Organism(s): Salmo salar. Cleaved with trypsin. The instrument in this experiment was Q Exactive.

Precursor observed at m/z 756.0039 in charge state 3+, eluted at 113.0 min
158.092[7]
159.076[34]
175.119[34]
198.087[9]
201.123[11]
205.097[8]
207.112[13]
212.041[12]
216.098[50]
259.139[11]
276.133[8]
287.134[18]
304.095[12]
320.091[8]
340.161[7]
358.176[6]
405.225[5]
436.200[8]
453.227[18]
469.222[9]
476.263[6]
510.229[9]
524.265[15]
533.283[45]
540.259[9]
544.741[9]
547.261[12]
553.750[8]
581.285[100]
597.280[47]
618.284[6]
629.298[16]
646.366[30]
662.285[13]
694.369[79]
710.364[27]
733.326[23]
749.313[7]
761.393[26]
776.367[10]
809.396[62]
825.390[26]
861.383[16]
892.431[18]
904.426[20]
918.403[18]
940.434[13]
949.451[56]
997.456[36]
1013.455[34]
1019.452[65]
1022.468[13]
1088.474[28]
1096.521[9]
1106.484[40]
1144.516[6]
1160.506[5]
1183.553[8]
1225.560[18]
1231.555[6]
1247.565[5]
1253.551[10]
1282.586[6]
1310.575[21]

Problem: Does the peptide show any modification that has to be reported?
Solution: Yes. What should be reported: oxidation on M15.

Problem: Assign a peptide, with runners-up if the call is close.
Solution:
1. TGGAADRFGADSFGM(+15.99)DLGAFMR [very likely, 90%]
2. TGGAADRFGADSFGMDLGAFM(+15.99)R [long shot, 5%]
Localization is not certain.

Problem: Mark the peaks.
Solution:
175.119  y1
453.227  y3
524.265  y4
581.285  y5
694.369  y6
809.396  y7
1013.455  y9
159.076  b2
216.098  b3
287.134  b4
629.298  b7
776.367  b8
904.426  b10
1019.452  b11
510.229  b11^2
1106.484  b12
553.750  b12^2
1253.551  b13
1310.575  b14
158.092  y1-NH3
436.200  y3-NH3
892.431  y8-CH4SO
949.451  y9-CH4SO
1096.521  y10-CH4SO
1183.553  y11-CH4SO
198.087  b3-H2O
340.161  b5-H2O
1088.474  b12-H2O
544.741  b12-H2O^2
259.139  a4
1225.560  a13
1282.586  a14
205.097  internal-FG
276.133  internal-FGA
320.091  internal-GM(+15.99)D

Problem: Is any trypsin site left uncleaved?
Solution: Cleavage was missed after R7, for a total of 1.

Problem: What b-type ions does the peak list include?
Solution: b2, b3, b4, b7, b8, b10, b11, b12, b13 and b14.

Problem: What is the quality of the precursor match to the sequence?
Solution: From the calculated m/z, 756.0054, an error of -1.9 ppm follows.